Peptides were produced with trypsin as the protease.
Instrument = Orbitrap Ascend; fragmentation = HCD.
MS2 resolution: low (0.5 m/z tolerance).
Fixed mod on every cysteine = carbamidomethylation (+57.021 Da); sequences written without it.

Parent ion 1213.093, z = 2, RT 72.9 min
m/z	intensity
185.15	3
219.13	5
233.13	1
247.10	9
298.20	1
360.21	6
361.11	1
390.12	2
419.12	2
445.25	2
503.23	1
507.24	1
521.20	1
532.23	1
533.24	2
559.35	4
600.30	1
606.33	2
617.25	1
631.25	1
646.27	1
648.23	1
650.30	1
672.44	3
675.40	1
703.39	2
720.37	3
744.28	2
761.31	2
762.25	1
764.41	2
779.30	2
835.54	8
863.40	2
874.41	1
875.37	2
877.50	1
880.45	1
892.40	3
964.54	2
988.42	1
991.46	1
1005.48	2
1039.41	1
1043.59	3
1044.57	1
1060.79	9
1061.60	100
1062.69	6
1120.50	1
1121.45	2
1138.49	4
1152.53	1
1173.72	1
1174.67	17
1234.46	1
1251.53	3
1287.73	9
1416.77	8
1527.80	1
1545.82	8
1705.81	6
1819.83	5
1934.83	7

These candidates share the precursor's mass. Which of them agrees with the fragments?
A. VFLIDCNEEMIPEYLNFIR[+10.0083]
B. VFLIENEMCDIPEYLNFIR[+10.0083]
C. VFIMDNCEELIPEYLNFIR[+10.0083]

Chosen: C (VFIMDNCEELIPEYLNFIR[+10.0083]). The b and y ions that match come to 14 for A, 12 for B and 22 for C.

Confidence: 99%
Matched peaks: 185.15 [y1+], 219.13 [a2+], 247.10 [b2+], 298.20 [y2+], 360.21 [b3+], 361.11 [b3+ isotope], 445.25 [y3+], 559.35 [y4+], 606.33 [b5+], 672.44 [y5+], 703.39 [b6-NH3+], 720.37 [b6+], 764.41 [y12-H2O++], 835.54 [y6+], 964.54 [y7+], 1043.59 [y8-H2O+], 1061.60 [y8+], 1062.69 [y8+ isotope], 1121.45 [b9-NH3+], 1138.49 [b9+], 1174.67 [y9+], 1251.53 [b10+], 1287.73 [y10+], 1416.77 [y11+], 1545.82 [y12+], 1705.81 [y13+], 1819.83 [y14+], 1934.83 [y15+]